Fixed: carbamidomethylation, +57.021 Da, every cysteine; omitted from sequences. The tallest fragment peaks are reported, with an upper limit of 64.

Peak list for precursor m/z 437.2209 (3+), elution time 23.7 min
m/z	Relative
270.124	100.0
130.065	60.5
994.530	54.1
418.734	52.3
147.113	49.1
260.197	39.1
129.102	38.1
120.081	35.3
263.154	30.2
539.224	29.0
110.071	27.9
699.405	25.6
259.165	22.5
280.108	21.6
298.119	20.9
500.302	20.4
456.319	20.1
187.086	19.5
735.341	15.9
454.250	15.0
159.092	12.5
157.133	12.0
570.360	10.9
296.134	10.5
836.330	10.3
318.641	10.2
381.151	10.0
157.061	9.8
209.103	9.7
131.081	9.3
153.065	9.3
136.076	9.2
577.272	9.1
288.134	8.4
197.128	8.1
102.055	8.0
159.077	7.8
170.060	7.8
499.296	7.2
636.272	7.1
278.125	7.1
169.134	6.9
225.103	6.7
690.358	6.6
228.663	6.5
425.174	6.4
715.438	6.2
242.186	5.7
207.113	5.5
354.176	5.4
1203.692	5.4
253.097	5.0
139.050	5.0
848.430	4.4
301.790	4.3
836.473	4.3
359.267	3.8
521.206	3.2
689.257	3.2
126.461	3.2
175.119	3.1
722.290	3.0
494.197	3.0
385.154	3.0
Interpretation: EWSAHENPVIK
Certainty: high, 99%
Other possibilities: none close
Precursor error: -4.1 ppm; Intensity explained: 44%; Backbone bonds with an ion: 9 of 10; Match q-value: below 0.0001; Protein's organism: Sordaria macrospora; Observed mass: 1308.641 Da
Ions assigned:
a1 102.06
immonium H 110.07
y1-18 129.10
y1 147.11
immonium W 159.09
y4^2 228.66
y2-18 242.19
y2 260.20
int SAH-18 278.13
a2 288.13
int SAH 296.13
b2-18 298.12
y3 359.27
int HEN 381.15
b3-18 385.15
y7^2 418.73
y8^2 454.25
y4 456.32
y5 570.36
y6 699.41
b6-18 722.29
b7-18 836.33
y9 994.53

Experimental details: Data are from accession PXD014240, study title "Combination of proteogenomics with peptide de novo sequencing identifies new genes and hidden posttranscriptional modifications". The material is from Sordaria macrospora. Sample details: strain: R19027 (wild type); genotype: wild type; genome: PRJNA391581; material: mycelium; time: 7 days; medium: BMM liquid medium; method: trypsin digestion, pH 8. Digestion: trypsin.